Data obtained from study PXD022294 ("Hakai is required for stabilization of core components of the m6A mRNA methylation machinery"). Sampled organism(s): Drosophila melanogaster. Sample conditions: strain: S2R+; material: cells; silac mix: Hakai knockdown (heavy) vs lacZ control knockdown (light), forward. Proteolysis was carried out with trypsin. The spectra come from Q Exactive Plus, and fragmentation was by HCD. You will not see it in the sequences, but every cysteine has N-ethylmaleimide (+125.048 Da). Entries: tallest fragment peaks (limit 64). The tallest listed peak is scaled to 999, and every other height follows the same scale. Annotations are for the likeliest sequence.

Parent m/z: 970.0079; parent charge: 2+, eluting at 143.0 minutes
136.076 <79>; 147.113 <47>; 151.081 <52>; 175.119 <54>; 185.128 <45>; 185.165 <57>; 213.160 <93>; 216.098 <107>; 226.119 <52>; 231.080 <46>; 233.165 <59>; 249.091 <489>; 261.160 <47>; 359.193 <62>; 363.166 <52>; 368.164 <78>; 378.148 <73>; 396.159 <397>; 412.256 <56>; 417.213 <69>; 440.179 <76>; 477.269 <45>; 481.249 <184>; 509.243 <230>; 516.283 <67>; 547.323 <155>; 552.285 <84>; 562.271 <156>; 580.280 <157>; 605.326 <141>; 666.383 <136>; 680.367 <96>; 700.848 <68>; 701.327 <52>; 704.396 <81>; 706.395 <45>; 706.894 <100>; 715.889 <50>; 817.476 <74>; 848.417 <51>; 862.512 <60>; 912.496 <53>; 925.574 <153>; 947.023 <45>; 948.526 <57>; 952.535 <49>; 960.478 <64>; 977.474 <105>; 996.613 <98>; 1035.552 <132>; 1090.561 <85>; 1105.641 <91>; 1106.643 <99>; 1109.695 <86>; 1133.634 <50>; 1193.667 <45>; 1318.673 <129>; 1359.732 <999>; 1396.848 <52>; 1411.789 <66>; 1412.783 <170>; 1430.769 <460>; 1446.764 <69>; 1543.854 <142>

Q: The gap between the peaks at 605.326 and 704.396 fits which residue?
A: Gap of 99.070 observed, consistent with residue mass 99.068 for valine (V).

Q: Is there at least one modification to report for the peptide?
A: Yes, as follows: oxidation on M1.

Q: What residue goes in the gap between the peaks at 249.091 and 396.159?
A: Difference 147.068, in line with phenylalanine (F) (residue mass 147.068).

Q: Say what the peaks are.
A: y1 147.113 | internal IA 185.128 | internal IV-CO 185.165 | internal IV 213.160 | internal GAS 216.098 | b2-H2O 231.080 | internal FI-CO 233.165 | b2 249.091 | internal FI 261.160 | a3 368.164 | b3-H2O 378.148 | b3 396.159 | y5 477.269 | a4 481.249 | b4 509.243 | b5-CH4SO 516.283 | a5 552.285 | b5-H2O 562.271 | b5 580.280 | y7 605.326 | y14++ 680.367 | y8 704.396 | y15++ 715.889 | y9 817.476 | y10 948.526 | y11 1035.552 | y14 1359.732 | y15 1430.769 | y16 1543.854

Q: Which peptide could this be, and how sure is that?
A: M(ox)TFIAPNLSMIVGASTAAK (confident)

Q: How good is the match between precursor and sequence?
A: Calculation gives m/z 970.0050, hence an error of +3.0 ppm.